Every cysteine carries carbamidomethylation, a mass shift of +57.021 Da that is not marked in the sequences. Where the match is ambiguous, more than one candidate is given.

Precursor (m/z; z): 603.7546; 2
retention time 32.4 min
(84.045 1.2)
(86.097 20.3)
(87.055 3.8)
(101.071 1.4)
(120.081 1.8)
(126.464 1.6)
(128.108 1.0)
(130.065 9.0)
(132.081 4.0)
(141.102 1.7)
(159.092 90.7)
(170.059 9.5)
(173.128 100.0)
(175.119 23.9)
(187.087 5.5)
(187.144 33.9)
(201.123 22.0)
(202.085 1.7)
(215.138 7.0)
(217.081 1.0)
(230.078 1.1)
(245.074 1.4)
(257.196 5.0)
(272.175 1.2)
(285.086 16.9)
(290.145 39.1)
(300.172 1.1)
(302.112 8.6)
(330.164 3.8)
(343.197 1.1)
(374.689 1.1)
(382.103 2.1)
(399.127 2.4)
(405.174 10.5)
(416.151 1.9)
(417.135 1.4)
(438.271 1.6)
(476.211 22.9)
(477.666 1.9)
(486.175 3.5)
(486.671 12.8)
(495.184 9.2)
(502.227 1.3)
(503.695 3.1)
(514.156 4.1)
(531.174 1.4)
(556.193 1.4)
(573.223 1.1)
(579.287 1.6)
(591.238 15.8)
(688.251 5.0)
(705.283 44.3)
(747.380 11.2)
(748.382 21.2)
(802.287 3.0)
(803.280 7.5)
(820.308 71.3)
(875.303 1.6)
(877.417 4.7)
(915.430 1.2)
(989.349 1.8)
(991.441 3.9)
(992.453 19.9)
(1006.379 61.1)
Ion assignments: 86.097 [immonium L/I], 87.055 [immonium N], 159.092 [immonium W], 173.128 [a2], 175.119 [y1], 201.123 [b2], 230.078 [internal DN], 272.175 [internal LW-CO], 290.145 [y2], 300.172 [internal LW], 302.112 [internal WD], 405.174 [y3], 476.211 [y4], 495.184 [y8-NH3++], 502.227 [b4], 503.695 [y8++], 573.223 [y5-H2O], 591.238 [y5], 688.251 [y6-NH3], 705.283 [y6], 802.287 [y7-H2O], 803.280 [y7-NH3], 820.308 [y7], 989.349 [y8-NH3], 1006.379 [y8]
Proposed peptide: SLWDNDADDR
Conf.: 99%
Competing matches: none close
Modified residues: none
Elemental formula: C49H71N15O21
Error: -0.2 ppm
Matched intensity: 73%
Protein: DUF1479 domain protein (SMACR_09161, A0A8S8ZTB3)
Protein positions: 351-360
Taxon: Sordaria macrospora
Observed mass: 1205.495 Da
Termini: one end was not made by the enzyme
Order not fixed by the main ion series: S1-L2

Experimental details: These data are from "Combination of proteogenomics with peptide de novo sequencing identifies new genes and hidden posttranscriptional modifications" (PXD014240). Sample from Sordaria macrospora. Recorded for this sample: strain: R19027 (wild type); genotype: wild type; genome: PRJNA391581; material: mycelium; time: 7 days; medium: BMM liquid medium; method: trypsin digestion, pH 8. Enzymatic digestion was performed using trypsin.